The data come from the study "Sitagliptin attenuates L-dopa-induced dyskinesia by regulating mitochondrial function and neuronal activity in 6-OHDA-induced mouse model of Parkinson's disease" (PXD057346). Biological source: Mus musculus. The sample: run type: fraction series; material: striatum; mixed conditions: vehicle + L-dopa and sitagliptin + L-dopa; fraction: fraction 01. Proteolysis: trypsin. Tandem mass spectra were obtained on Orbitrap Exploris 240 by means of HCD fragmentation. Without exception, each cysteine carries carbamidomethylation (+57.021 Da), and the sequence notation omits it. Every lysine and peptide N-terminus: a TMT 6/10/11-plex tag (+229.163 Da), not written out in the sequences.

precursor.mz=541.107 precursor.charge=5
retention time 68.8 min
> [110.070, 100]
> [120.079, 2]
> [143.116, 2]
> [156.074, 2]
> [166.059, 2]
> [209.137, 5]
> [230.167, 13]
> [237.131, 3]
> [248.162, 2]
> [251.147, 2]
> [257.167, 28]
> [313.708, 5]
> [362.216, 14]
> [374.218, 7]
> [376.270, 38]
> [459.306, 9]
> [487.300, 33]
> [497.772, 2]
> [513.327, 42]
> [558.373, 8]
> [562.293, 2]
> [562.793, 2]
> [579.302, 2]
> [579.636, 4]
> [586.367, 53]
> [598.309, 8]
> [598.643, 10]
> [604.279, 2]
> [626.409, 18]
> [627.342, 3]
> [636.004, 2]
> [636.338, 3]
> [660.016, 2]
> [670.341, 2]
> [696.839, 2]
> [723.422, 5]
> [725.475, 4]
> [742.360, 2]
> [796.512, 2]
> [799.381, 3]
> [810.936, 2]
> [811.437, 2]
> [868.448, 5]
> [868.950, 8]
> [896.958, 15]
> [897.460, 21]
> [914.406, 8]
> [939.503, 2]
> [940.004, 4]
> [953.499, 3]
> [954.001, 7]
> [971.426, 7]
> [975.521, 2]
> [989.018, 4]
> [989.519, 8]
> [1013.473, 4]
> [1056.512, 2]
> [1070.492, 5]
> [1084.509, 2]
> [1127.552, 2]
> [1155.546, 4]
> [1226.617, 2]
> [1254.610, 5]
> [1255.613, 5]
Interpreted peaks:
* 376.270 = y1 +K
* 513.327 = y2 +H
* 257.167 = y2²⁺
* 626.409 = y3 +L
* 313.708 = y3²⁺
* 725.475 = y4 +V
* 796.512 = y5 +A
* 627.342 = y15³⁺
* 374.218 = b2 +SG
* 487.300 = b3 +L
* 586.367 = b4 +V
* 723.422 = b5 +H
* 362.216 = b5²⁺
* 497.772 = b8²⁺ +VGD
* 562.293 = b9²⁺ +E
* 810.936 = b13²⁺
* 868.448 = b14²⁺ +N[Deamidated]
* 579.302 = b14³⁺
* 896.958 = b15²⁺ +G
* 598.309 = b15³⁺
* 953.499 = b16²⁺ +I
* 636.004 = b16³⁺
* 989.018 = b17²⁺ +A
* 459.306 = a3
* 558.373 = a4
* 209.137 = int VH-CO
* 237.131 = int VH
* 251.147 = int LH
* 110.070 = immonium H
* 230.167 = tag ion
* 562.793 = b9²⁺ isotope
* 579.636 = b14³⁺ isotope
* 598.643 = b15³⁺ isotope
* 636.338 = b16³⁺ isotope
* 811.437 = b13²⁺ isotope
* 868.950 = b14²⁺ isotope
* 897.460 = b15²⁺ isotope
* 989.519 = b17²⁺ isotope
Putative peptide: SGLVHVGDELREVN[Deamidated]GIAVLHK, 90%
Mods: deamidation on N14
Formula: C114[13C]8H203N31[15N]2O35
Protein: MAGUK p55 subfamily member 3 (Mpp3, O88910)
Protein positions: 174-194
Organism: Mus musculus
Neutral mass: 2700.499 Da